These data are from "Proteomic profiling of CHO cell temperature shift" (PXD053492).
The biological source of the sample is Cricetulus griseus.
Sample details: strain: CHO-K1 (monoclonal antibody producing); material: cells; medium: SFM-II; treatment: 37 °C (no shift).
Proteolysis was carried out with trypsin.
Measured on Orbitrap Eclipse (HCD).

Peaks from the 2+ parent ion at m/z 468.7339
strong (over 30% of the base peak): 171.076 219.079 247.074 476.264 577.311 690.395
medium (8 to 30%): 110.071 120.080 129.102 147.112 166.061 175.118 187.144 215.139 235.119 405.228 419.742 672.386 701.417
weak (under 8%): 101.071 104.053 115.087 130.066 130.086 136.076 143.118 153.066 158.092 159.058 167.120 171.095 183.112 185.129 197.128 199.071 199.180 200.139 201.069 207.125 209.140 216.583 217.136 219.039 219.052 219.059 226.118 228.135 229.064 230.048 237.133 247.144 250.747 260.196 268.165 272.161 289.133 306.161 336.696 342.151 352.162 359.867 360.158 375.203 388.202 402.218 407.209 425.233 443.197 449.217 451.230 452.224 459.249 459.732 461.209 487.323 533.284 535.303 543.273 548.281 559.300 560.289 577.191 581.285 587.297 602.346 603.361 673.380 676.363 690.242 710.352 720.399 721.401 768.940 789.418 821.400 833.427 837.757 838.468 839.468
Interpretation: DMLTAVMR
Reliability: 0.99
Modifications: none | Formula: C38H69N11O12S2 | Theoretical neutral mass: 935.4569 Da | Precursor mass error: -3.9 ppm | Explained intensity: 62% | Cleavages seen: 6 of 7 | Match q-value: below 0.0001 | Species: Cricetulus griseus | Precursor neutral mass: 935.453 Da
Fragment assignments:
- 577.311: y_5
- 219.079: a_2
- 690.395: y_6
- 247.074: b_2
- 476.264: y_4
- 175.118: y_1
- 187.144: int. LT-CO
- 405.228: y_3
- 672.386: y_6-H2O
- 215.139: int. LT
- 289.133: y_2-NH3
- 104.053: imm. M
- 360.158: b_3
- 306.161: y_2
- 229.064: b_2-H2O
- 272.161: int. TAV
- 336.696: y_6-H2O^2
- 388.202: y_3-NH3
- 443.197: b_4-H2O
- 158.092: y_1-NH3
- 402.218: y_7-H2O^2
- 461.209: b_4
- 459.732: precursor-H2O^2
- 560.289: y_5-NH3
- 197.128: int. LT-H2O
- 559.300: y_5-H2O
- 342.151: b_3-H2O